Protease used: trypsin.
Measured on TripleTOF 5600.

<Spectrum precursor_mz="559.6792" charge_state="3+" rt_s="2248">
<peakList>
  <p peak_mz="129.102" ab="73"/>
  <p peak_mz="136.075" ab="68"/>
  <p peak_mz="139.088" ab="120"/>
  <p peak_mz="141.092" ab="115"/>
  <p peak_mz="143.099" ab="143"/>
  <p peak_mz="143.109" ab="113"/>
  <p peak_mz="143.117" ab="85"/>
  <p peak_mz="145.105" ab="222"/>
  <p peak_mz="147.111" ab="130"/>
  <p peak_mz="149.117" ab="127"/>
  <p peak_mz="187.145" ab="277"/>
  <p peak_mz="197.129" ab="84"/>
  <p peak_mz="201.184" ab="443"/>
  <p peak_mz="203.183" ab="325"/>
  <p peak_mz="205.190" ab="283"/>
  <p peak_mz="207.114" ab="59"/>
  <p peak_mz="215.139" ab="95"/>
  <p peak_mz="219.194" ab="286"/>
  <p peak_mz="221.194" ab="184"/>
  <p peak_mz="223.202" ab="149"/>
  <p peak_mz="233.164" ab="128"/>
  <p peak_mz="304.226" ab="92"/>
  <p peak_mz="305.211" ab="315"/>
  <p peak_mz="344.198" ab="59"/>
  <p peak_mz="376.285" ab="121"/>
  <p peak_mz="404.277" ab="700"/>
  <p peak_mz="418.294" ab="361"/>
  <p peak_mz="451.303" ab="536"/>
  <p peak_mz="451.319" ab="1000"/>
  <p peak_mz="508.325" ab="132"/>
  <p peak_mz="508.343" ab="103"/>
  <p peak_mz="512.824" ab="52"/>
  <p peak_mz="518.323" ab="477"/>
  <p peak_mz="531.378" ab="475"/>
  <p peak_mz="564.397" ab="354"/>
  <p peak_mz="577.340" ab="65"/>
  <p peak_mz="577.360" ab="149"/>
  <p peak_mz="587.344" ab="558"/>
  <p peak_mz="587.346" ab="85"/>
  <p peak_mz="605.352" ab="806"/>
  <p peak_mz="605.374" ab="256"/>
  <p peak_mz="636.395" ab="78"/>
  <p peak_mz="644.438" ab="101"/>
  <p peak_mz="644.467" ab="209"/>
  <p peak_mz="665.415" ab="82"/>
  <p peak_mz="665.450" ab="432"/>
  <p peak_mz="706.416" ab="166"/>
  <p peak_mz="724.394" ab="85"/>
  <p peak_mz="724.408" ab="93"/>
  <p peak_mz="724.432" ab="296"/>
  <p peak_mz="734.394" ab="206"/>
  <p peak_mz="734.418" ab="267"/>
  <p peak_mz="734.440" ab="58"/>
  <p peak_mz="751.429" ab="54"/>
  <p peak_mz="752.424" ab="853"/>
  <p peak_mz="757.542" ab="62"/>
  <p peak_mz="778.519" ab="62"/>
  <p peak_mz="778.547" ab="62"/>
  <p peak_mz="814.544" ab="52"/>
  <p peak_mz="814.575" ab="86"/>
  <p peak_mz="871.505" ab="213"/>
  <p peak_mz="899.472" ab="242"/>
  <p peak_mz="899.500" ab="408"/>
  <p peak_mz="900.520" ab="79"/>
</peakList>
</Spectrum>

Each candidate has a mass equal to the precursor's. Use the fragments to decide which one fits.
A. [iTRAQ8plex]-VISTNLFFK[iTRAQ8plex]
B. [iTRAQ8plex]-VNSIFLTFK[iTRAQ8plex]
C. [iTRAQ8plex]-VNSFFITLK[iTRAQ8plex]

Answer: C, [iTRAQ8plex]-VNSFFITLK[iTRAQ8plex]. b and y ions matched in the spectrum: 2 for A, 4 for B and 9 for C.

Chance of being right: 99%
Fragment ions: 451.319 is y1, 564.397 is y2, 665.450 is y3, 778.547 is y4, 404.277 is b1, 518.323 is b2, 605.352 is b3, 752.424 is b4, 899.500 is b5, 587.346 is b3-H2O, 734.418 is b4-H2O, 376.285 is a1, 577.360 is a3, 724.432 is a4, 305.211 is whole tag